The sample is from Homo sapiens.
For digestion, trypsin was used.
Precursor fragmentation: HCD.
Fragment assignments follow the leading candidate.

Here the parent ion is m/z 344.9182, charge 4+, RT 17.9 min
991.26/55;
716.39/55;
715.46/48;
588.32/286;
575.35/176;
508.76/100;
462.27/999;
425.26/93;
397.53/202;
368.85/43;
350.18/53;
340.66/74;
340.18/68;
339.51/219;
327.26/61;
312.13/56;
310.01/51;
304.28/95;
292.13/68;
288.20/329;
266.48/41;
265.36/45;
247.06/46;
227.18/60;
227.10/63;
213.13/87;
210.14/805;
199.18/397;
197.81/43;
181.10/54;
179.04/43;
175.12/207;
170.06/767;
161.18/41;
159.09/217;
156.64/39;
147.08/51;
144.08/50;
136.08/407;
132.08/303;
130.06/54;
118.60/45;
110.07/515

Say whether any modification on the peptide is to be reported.
No modification to report.

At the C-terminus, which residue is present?
Arginine (R).

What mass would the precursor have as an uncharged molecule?
1375.644 Da. Working: subtract the proton mass 1.00728 from the m/z, then multiply by 4.

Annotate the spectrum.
{"110.07": "imm. H", "136.08": "imm. Y", "159.09": "imm. W", "175.12": "y1", "213.13": "y3^2", "288.20": "y2", "312.13": "int SSH", "339.51": "y7^3", "340.66": "prec-17^4", "350.18": "y5-17^2", "397.53": "y9^3", "425.26": "y3", "508.76": "y7^2", "588.32": "y4", "716.39": "y5"}

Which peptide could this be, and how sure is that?
WSSHYQYHLR (99%)

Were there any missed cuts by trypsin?
No, none.

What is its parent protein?
Zinc finger protein 628 (ZNF628, Q5EBL2), residues 131 to 140.

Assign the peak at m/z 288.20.
The peak at m/z 288.20 comes from y2, that is, the last 2 residues (LR), charge 1+.